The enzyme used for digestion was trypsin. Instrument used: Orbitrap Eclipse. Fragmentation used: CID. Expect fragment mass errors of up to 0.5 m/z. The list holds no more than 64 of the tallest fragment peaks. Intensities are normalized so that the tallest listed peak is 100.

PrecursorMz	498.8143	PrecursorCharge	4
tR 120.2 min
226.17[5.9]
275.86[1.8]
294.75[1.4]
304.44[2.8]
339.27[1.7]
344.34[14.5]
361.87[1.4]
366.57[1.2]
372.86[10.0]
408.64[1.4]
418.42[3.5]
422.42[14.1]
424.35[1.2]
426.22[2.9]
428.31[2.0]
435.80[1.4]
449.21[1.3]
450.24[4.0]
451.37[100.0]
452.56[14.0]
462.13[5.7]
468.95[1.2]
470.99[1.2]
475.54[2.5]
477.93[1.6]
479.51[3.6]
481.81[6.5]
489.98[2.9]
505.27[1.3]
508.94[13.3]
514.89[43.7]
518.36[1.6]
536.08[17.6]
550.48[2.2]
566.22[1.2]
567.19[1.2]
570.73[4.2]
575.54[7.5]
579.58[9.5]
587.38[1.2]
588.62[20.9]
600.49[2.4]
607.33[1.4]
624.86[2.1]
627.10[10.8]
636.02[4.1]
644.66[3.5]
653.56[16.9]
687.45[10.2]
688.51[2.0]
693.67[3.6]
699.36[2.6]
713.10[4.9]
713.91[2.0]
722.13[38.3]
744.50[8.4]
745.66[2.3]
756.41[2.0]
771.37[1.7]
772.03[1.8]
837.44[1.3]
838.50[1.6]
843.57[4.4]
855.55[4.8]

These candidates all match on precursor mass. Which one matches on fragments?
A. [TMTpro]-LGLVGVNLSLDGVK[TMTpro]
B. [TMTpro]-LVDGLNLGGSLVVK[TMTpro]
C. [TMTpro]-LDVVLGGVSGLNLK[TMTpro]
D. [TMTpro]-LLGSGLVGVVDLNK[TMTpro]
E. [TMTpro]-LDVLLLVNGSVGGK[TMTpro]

A fits best.

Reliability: confident
Identified fragments: y1 +K[TMTpro] at 451.37 | y1 2+ at 226.17 | y2 +V at 550.48 | y8 2+ at 575.54 | y9 2+ +V at 624.86 | y10 2+ +G at 653.56 | b4 at 687.45 | b4 2+ at 344.34 | b5 +G at 744.50 | b5 2+ at 372.86 | b6 +V at 843.57 | b6 2+ at 422.42 | b7 2+ +N at 479.51 | b8 2+ +L at 536.08 | b9 2+ +S at 579.58 | b10 2+ +L at 636.02 | b12 2+ +DG at 722.13 | b10-H2O 2+ at 627.10 | y1 isotope at 452.56 | b4 isotope at 688.51 | b5 isotope at 745.66